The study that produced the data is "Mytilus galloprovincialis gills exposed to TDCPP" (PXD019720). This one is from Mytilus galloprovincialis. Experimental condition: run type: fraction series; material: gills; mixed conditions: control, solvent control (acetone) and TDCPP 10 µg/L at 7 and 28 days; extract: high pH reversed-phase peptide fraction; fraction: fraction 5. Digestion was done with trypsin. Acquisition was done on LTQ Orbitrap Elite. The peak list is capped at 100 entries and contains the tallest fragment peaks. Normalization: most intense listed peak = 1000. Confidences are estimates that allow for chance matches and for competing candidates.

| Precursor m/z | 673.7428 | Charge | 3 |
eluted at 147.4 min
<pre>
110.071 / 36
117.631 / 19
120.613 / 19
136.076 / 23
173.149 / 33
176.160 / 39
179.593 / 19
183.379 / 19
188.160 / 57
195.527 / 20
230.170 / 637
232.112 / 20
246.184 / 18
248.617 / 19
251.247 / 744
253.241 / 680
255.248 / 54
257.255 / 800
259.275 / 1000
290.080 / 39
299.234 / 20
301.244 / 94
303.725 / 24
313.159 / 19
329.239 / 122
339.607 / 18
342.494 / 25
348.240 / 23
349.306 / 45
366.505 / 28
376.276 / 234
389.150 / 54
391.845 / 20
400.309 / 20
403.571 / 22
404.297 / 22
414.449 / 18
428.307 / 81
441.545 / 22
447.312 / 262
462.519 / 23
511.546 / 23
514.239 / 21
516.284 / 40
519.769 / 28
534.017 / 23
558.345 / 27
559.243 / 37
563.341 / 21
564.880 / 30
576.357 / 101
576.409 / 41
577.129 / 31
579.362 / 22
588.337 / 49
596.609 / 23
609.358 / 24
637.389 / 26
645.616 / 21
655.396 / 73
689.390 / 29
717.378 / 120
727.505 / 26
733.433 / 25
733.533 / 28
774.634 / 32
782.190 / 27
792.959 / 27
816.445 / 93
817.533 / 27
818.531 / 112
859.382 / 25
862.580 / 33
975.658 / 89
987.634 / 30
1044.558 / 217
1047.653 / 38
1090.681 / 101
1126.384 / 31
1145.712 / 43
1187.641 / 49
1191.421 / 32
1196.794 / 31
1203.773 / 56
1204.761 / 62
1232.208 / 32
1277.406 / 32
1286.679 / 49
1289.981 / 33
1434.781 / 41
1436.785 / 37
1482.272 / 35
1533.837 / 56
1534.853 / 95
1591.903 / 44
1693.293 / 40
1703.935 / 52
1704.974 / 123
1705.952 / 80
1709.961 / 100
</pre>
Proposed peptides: {"(tmt)-VVC(cam)EVLDLEK(tmt)K(tmt)": "99%"}
Modified residues: a TMT 6/10/11-plex tag on the N-terminus, carbamidomethylation on C3, a TMT 6/10/11-plex tag on K10 and a TMT 6/10/11-plex tag on K11; Formula: C82[13C]12H162N17[15N]3O25S; Error: +0.6 ppm; Cleavages seen: 10 of 10; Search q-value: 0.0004; Protein match: Protein DEK (MGAL_10B037649, A0A8B6DCF7); Position in protein: 245-255; Precursor neutral mass: 2018.207 Da; Stretches of unproven order: none
Marked peaks: 230.170 = whole tag | 376.276 = y1 | 1044.558 = b7 | 329.239 = b1 | 717.378 = b4 | 1090.681 = y5 | 301.244 = a1 | 816.445 = b5 | 975.658 = y4 | 428.307 = b2 | 1203.773 = y6 | 1286.679 = b9 | 588.337 = b3 | 1591.903 = y9 | 862.580 = y3 | 733.533 = y2 | 400.309 = a2